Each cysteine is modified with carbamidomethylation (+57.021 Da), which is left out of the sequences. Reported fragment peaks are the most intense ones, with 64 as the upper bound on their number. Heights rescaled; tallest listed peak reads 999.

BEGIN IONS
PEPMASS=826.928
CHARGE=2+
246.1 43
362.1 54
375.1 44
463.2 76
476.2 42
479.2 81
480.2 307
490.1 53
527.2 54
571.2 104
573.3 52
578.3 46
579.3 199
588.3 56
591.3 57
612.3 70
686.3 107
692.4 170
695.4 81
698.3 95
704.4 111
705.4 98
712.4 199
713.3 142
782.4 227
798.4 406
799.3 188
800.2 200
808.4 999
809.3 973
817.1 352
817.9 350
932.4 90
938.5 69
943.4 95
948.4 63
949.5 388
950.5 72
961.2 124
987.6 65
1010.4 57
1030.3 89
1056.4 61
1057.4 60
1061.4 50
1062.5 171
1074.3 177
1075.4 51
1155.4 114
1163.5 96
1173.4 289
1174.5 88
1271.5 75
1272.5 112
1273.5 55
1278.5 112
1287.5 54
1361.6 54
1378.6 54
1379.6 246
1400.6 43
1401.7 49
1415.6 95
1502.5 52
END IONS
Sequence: CITDTLQELVNQSK(+4.03)
Confidence: near certain
Elemental formula: C68H113[2H]4N19O26S | Matched intensity: 39% | Bonds covered: 11 of 13 | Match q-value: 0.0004 | Observed mass: 1651.841 Da
Interpreted peaks: 480.2 y4 | 579.3 y5 | 692.4 y6 | 949.5 y8 | 1062.5 y9 | 1163.5 y10 | 1278.5 y11 | 1379.6 y12 | 375.1 b3 | 490.1 b4 | 591.3 b5 | 704.4 b6 | 961.2 b8 | 1074.3 b9 | 1173.4 b10 | 1287.5 b11 | 1415.6 b12 | 1502.5 b13 | 463.2 y4-NH3 | 932.4 y8-NH3 | 1361.6 y12-H2O | 686.3 b6-H2O | 943.4 b8-H2O | 1056.4 b9-H2O | 1155.4 b10-H2O | 246.1 a2 | 950.5 y8 13C | 1075.4 b9 13C | 1174.5 b10 13C

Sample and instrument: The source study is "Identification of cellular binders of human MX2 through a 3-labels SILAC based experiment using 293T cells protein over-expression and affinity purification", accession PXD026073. The sample derives from Homo sapiens. Recorded for this sample: strain: 293T; material: cell lysate; extract: streptavidin affinity purification. Protease for the digest: trypsin. The experiment used LTQ Orbitrap Velos as its mass spectrometer. Fragment tolerance: 0.5 m/z.